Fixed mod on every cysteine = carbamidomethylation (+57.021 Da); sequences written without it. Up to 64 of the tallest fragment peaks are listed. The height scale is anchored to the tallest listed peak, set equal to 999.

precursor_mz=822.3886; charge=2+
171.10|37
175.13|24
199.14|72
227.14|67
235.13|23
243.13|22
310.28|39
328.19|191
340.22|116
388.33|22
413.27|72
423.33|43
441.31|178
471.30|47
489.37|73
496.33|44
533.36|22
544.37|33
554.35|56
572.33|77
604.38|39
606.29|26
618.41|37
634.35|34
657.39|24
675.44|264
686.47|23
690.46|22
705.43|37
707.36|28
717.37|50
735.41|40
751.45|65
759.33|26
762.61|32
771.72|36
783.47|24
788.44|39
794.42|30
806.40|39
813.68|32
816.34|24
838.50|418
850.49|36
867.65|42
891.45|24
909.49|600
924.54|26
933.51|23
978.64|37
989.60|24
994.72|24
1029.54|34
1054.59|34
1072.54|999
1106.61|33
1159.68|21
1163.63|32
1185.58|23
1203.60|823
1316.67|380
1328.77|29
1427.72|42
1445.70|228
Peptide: TPELMYAYGETAAAR (0.99)
Modifications: none; Elemental formula: C72H110N18O24S; Mass error: -2.1 ppm; Explained intensity: 82%; Cleavages seen: 11 of 14; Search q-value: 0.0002; Observed mass: 1642.763 Da; Order taken from the database: T1-P2
Peak assignments: y(10)+ (1072.54), y(11)+ (1203.60), y(9)+ (909.49), y(8)+ (838.50), y(12)+ (1316.67), y(7)+ (675.44), y(13)+ (1445.70), b(3)+ (328.19), b(4)+ (441.31), b(5)+ (572.33), y(5)+ (489.37), b(2)+ (199.14), a(4)+ (413.27), b(5)-H2O+ (554.35), b(6)-H2O+ (717.37), y(5)-H2O+ (471.30), b(4)-H2O+ (423.33), y(13)-H2O+ (1427.72), b(6)+ (735.41), b(7)-H2O+ (788.44), b(3)-H2O+ (310.28), b(7)+ (806.40), y(6)+ (618.41), a(2)+ (171.10), y(10)-H2O+ (1054.59), a(5)+ (544.37), a(6)+ (707.36), y(1)+ (175.13), y(7)-H2O+ (657.39), y(9)-H2O+ (891.45), y(11)-H2O+ (1185.58), y(4)+ (388.33)

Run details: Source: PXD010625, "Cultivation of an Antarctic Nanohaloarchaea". The sample: run type: fraction series; organism: Candidatus Nanohaloarchaeum antarcticus with Halorubrum lacusprofundi (enrichment co-culture); material: cells (whole cell protein extract); extract: SDS-PAGE gel slice, in-gel trypsin digest; fraction: gel slice below 52 kDa. Proteins were proteolysed with trypsin. Recorded on Orbitrap Fusion Lumos. Low-resolution MS/MS; allow 0.5 m/z on fragment masses.